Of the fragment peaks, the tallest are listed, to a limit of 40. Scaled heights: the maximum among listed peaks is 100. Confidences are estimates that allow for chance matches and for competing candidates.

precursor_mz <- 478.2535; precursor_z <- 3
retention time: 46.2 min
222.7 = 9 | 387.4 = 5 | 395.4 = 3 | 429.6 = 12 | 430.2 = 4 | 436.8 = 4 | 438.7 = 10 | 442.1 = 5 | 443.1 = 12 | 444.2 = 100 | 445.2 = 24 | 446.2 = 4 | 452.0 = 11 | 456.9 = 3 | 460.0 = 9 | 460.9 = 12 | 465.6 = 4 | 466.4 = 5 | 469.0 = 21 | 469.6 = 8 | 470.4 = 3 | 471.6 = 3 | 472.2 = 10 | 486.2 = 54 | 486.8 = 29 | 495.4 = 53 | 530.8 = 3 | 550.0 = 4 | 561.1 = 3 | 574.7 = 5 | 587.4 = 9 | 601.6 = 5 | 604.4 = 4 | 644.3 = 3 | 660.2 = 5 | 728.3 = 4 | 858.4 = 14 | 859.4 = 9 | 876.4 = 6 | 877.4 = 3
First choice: IC(+57.02)STVVESLPTAR
Chance of being right: 99%
Mods: carbamidomethylation on C2 | Chemical formula: C60H105N17O21S | Calculated mass: 1431.7392 Da | Precursor error: -0.3 ppm | Intensity explained: 65% | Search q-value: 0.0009 | Measured neutral mass: 1431.739 Da
Assigned peaks: y4+ at 444.2 | y4++ at 222.7 | y6+ at 644.3 | y7++ at 387.4 | y8++ at 436.8 | y9++ at 486.2 | b5+ at 561.1 | b7++ at 395.4 | b8+ at 876.4 | b8++ at 438.7 | b9++ at 495.4 | b8-H2O+ at 858.4 | b8-H2O++ at 429.6 | parent-H2O+++ at 472.2 | y4+ 13C at 445.2 | b8-H2O+ 13C at 859.4 | b8+ 13C at 877.4

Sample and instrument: Only two runs are present: one labelled as a control and one labelled 'PDSSalt', probably a salt treatment or a different sample type. Protein cleavage by trypsin. The spectra were recorded with CID fragmentation. The fragment scans are low resolution (about ±0.5 m/z).